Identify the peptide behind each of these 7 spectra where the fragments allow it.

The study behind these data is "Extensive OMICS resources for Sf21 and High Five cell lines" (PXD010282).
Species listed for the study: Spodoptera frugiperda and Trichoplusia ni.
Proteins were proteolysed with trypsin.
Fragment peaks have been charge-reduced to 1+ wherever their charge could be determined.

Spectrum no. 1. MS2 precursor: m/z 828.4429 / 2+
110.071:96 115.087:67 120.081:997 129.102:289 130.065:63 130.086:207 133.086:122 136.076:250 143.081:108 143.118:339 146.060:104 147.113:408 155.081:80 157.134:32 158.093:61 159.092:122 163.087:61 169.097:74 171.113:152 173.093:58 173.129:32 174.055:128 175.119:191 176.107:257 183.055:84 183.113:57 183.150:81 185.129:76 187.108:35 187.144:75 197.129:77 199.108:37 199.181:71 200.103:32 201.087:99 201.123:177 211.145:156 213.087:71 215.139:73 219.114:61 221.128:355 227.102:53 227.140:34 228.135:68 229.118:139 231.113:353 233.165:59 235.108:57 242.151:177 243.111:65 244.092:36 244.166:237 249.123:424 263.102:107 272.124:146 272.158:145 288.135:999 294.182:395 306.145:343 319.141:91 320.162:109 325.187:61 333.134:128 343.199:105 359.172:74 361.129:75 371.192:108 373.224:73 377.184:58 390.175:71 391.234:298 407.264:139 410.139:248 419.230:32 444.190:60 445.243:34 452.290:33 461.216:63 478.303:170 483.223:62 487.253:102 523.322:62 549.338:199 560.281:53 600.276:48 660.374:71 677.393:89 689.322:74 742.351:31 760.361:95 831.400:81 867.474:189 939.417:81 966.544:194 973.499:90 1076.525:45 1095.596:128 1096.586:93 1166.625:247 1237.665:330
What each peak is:
288.135: b3-H2O
120.081: Imm-F
249.123: b2
147.113: y1
294.182: y2
221.128: a2
231.113: b2-H2O
306.145: b3
143.118: internal GI-CO
1237.665: y11
391.234: a4
129.102: y1-H2O
1166.625: y10
130.086: y1-NH3
549.338: y5
966.544: y8
867.474: y7
242.151: internal GIA
201.123: internal EV-CO
478.303: y4
171.113: internal GI
272.124: internal AAE
272.158: internal TGI
229.118: internal EV
407.264: y3
1095.596: y9
159.092: Imm-W
143.081: internal AA
371.192: internal AAEV
343.199: internal TGIA
201.087: internal AE
319.141: internal W[+3.9949]Q
677.393: y6
185.129: internal IA
390.175: internal W[+3.9949]QA
660.374: y6-NH3
115.087: internal AA-CO
461.216: internal W[+3.9949]QAA
173.093: internal AE-CO
157.134: internal IA-CO
419.230: b4
200.103: internal QA
First choice: FTGIAAEVW[+3.9949]QAAIFK
Certainty: probable
Intensity explained: 65%

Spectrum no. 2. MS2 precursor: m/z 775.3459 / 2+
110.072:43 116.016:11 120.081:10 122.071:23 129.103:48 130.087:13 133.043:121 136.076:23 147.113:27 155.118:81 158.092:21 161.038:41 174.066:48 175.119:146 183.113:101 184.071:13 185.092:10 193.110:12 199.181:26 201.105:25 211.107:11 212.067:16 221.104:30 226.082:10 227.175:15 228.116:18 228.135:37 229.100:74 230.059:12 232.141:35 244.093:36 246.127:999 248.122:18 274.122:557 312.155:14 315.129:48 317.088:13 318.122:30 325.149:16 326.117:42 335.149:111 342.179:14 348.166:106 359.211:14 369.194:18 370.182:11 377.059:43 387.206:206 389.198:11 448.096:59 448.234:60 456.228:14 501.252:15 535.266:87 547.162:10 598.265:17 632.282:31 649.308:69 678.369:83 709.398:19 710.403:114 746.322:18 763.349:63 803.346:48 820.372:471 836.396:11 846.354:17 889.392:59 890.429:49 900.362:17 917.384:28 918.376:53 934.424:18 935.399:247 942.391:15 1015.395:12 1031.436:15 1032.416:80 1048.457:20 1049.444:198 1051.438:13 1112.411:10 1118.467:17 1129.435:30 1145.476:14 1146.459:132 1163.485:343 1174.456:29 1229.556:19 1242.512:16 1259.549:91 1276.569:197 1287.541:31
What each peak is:
246.127: a2
274.122: b2
820.372: y7
1163.485: y10
935.399: y8
387.206: b3
1049.444: y9
1276.569: y11
175.119: y1
1146.459: y10-NH3
133.043: a1
335.149: y2
1259.549: y11-NH3
535.266: y4
1032.416: y9-NH3
649.308: y5
763.349: y6
448.234: y3
918.376: y8-NH3
803.346: y7-NH3
228.135: internal LN
632.282: y5-NH3
318.122: y2-NH3
917.384: y8-H2O
199.181: internal LL-CO
158.092: y1-NH3
369.194: b3-H2O
746.322: y6-NH3
598.265: b5-NH3
227.175: internal LL
501.252: b4
1031.436: y9-H2O
1145.476: y10-H2O
342.179: internal LNN
359.211: a3
First choice: C[+57.0215]LLNNN[+0.9840]GNNSLC[+57.0215]R
Certainty: confident
Intensity explained: 72%

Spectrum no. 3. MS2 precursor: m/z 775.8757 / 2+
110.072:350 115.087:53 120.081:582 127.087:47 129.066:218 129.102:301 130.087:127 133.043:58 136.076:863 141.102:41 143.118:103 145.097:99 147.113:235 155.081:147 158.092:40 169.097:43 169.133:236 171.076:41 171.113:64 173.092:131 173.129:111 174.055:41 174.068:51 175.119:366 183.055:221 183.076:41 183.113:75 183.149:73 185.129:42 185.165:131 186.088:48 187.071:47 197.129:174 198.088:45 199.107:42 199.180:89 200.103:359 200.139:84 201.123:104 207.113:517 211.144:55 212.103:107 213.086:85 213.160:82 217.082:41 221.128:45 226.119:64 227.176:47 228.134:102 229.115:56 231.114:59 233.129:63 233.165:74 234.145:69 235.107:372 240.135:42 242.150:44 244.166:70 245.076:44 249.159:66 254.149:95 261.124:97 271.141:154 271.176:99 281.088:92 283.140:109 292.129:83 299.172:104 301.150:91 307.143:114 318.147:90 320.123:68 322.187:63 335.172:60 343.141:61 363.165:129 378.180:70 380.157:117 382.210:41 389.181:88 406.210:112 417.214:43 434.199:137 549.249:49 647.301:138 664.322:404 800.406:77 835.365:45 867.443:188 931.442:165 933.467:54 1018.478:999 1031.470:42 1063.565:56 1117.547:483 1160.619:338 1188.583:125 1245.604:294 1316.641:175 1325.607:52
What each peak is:
1018.478: y9
136.076: Imm-Y
120.081: Imm-F
207.113: a2
1117.547: y10
664.322: y5
235.107: b2
175.119: y1
200.103: internal AGA
1245.604: y12
129.066: internal AG
1316.641: y13
931.442: y8
647.301: y5-NH3
434.199: b5
363.165: b4
1188.583: y11
406.210: a5
212.103: internal PN
299.172: internal AGAV
143.118: internal AV-CO
228.134: internal GAV
292.129: internal YAG
183.149: internal IP-CO
171.113: internal AV
322.187: y2
343.141: internal PNM
335.172: a4
211.144: internal IP
382.210: internal GIPN
158.092: y1-NH3
First choice: AYAGAVSN[-17.0265]GIPNMFR
Certainty: likely

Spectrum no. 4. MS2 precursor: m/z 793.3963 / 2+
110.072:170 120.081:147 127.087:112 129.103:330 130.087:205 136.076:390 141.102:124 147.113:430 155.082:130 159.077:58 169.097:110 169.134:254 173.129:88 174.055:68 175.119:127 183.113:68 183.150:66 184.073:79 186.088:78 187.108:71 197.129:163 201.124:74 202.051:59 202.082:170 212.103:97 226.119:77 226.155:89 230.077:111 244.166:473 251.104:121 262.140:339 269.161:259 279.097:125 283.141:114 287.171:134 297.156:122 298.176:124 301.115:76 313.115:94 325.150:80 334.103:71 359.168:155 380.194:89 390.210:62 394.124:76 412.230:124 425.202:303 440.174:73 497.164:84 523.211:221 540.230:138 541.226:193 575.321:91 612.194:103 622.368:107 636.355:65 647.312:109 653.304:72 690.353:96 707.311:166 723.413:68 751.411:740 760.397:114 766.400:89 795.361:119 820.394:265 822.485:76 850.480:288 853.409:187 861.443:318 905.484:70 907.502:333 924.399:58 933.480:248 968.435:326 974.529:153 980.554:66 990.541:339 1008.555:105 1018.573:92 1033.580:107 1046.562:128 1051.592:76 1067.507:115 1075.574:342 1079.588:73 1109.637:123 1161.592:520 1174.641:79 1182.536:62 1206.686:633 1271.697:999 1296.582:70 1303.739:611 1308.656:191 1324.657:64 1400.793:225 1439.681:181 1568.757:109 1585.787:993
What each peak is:
1585.787: p
1161.592: b10
147.113: y1
136.076: Imm-Y
262.140: y2
129.103: y1-H2O
425.202: y3
820.394: b7
933.480: b8
130.087: y1-NH3
1439.681: b12
707.311: b6
359.168: b3
120.081: Imm-F
540.230: y4
1046.562: b9
1018.573: a9
766.400: y6
394.124: internal DYD
905.484: a8
1324.657: b11
First choice: RSDFNSILLDYDK
Certainty: confident
Intensity explained: 29%

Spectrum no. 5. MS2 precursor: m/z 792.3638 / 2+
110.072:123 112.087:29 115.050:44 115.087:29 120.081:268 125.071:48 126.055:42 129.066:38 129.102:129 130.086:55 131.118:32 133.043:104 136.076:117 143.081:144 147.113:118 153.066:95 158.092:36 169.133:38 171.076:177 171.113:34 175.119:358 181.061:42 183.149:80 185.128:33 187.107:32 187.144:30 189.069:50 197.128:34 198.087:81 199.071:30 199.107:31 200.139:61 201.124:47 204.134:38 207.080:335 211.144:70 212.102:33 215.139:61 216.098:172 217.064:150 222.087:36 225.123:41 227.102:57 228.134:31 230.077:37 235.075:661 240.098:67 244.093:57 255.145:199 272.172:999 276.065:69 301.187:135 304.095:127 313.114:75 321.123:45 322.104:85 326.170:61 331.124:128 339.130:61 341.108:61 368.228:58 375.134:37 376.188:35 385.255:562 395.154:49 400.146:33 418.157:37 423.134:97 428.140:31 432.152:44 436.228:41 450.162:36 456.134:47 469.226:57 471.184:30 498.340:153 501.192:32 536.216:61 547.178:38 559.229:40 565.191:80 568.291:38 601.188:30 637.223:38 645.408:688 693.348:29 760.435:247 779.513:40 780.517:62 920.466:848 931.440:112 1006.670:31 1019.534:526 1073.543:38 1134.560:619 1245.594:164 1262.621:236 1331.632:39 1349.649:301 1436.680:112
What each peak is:
272.172: y2
920.466: y7
645.408: y5
235.075: b2
1134.560: y9
385.255: y3
1019.534: y8
175.119: y1
207.080: a2
1349.649: y11
120.081: Imm-F
760.435: y6
1262.621: y10
255.145: y2-NH3
171.076: b2-CH4SO
216.098: internal SQ
1245.594: y10-NH3
498.340: y4
217.064: b2-H2O
331.124: internal SQD
304.095: b3-H2O
1436.680: y12
133.043: Imm-C(cam)
423.134: internal C[+57.0215]DF
322.104: b3
198.087: internal SQ-H2O
565.191: b5
183.149: internal LP-CO
313.114: internal SQD-H2O
211.144: internal LP
276.065: internal C[+57.0215]D
536.216: internal C[+57.0215]DFI
368.228: y3-NH3
244.093: internal QD
432.152: b4-H2O
1331.632: y11-H2O
547.178: b5-H2O
418.157: internal SSQD
375.134: internal DVC[+57.0215]
450.162: b4
158.092: y1-NH3
376.188: internal DFI
501.192: b5-CH4SO
112.087: Imm-R-NH3
First choice: M[+15.9949]SSQDVC[+57.0215]DFILPR
Certainty: confident
Intensity explained: 76%

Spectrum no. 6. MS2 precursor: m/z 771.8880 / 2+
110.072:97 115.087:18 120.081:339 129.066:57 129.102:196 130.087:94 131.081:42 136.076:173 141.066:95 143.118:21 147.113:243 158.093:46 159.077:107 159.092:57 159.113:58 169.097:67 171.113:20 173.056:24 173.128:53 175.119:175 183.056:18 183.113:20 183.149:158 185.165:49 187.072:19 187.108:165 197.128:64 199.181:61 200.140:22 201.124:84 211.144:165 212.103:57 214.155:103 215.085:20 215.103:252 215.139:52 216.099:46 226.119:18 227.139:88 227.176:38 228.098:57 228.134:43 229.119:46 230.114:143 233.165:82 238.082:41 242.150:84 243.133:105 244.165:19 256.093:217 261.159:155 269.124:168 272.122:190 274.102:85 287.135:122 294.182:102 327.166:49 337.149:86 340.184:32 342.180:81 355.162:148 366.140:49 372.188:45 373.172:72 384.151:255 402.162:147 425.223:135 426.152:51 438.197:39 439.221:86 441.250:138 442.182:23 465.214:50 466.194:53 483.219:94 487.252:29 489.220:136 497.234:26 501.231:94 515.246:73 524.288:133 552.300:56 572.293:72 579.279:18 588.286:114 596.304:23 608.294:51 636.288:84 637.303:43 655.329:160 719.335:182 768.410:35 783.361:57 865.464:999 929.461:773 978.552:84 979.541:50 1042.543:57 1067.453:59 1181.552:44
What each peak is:
865.464: y7-CH4SO
929.461: y7
120.081: Imm-F
215.103: b2
147.113: y1
256.093: internal DGT-H2O
129.102: y1-H2O
272.122: b3
269.124: internal GTQ-H2O
187.108: a2
655.329: y5-CH4SO
355.162: b4-H2O
402.162: internal DGTQ
441.250: y3
489.220: internal PIMM[+15.9949]
524.288: y4-CH4SO
287.135: internal GTQ
588.286: y4
294.182: y2
130.087: y1-NH3
501.231: b5
483.219: b5-H2O
274.102: internal DGT
636.288: internal PIMM[+15.9949]F
978.552: y8-CH4SO
373.172: b4
783.361: internal PIMM[+15.9949]FF
1042.543: y8
426.152: internal MM[+15.9949]F
768.410: y6-CH4SO
442.182: internal M[+15.9949]FF
596.304: b6-H2O
First choice: VDGTQIPIMM[+15.9949]FFK
Certainty: likely
Competing matches: VDGTQIPIM[+15.9949]MFFK (unlikely)

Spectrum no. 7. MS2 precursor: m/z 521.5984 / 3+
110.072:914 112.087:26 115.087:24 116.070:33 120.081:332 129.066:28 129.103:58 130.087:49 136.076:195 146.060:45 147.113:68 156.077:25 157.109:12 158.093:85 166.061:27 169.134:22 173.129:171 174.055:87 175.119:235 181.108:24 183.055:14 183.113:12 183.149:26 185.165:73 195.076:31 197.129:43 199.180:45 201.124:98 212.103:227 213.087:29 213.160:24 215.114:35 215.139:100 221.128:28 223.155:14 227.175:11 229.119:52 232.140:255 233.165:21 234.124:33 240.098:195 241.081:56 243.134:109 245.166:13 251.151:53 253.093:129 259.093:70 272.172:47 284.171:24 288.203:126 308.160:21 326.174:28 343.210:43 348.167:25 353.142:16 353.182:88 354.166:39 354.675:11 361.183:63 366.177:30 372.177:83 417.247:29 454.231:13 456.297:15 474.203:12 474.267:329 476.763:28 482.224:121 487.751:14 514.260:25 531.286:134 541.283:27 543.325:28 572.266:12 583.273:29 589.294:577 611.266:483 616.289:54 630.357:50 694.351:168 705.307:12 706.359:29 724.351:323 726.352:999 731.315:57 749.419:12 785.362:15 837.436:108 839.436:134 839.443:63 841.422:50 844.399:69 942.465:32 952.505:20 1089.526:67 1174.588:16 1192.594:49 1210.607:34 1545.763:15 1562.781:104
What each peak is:
726.352: y6
110.072: Imm-H
589.294: y5
611.266: b5
474.267: y4
724.351: b6
232.140: y2
175.119: y1
240.098: b2-H2O
839.436: y7
253.093: internal HD
482.224: b4
243.134: internal EL
837.436: b7
1562.781: p
215.139: internal EL-CO
201.124: internal DL-CO
353.182: b3-H2O
158.093: y1-NH3
1089.526: b9
361.183: y3
241.081: b2-NH3
251.151: internal LH
229.119: internal DL
1192.594: y10
199.180: internal LL-CO
354.166: b3-NH3
215.114: y2-NH3
366.177: internal LHD
583.273: a5
476.763: y8 2+
541.283: y9 2+
112.087: Imm-R-NH3
1174.588: y10-H2O
223.155: internal LH-CO
487.751: b8 2+
454.231: a4
572.266: y5-NH3
157.109: y1-H2O
227.175: internal LL
354.675: y6-H2O 2+
First choice: QELE[-18.0106]ELLHDLEGR
Certainty: likely
Competing matches: QELEE[-18.0106]LLHDLEGR (unlikely)